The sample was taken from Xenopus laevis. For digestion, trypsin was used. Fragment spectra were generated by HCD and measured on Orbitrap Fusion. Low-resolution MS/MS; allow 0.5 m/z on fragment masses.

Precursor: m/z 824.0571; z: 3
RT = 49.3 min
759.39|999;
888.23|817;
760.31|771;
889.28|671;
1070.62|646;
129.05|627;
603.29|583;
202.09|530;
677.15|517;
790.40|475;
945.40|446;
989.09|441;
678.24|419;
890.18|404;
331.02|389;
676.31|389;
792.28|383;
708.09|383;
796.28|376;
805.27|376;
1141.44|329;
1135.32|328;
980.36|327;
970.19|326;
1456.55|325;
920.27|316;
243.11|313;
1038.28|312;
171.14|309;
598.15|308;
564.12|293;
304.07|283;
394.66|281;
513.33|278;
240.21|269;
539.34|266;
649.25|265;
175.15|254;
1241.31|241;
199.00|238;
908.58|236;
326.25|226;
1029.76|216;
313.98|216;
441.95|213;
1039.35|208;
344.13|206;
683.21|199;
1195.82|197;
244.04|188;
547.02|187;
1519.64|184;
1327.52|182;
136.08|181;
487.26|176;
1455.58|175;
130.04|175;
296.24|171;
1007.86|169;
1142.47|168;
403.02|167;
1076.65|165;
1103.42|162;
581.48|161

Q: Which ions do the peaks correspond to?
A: y1+ +R at 175.15 | y5+ at 677.15 | y6+ +Q at 805.27 | y7+ +D at 920.27 | y12+ at 1519.64 | y15++ +IEK at 945.40 | y16++ +S at 989.09 | y17++ +Y at 1070.62 | y18++ +E at 1135.32 | b2+ +SN at 202.09 | b3+ +E at 331.02 | b10++ at 598.15 | b3-NH3+ at 313.98 | b5-NH3+ at 564.12 | immonium Y at 136.08

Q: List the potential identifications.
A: SNEYSIEKPM[Oxidation]EILDQDKQMR (confidence 99%)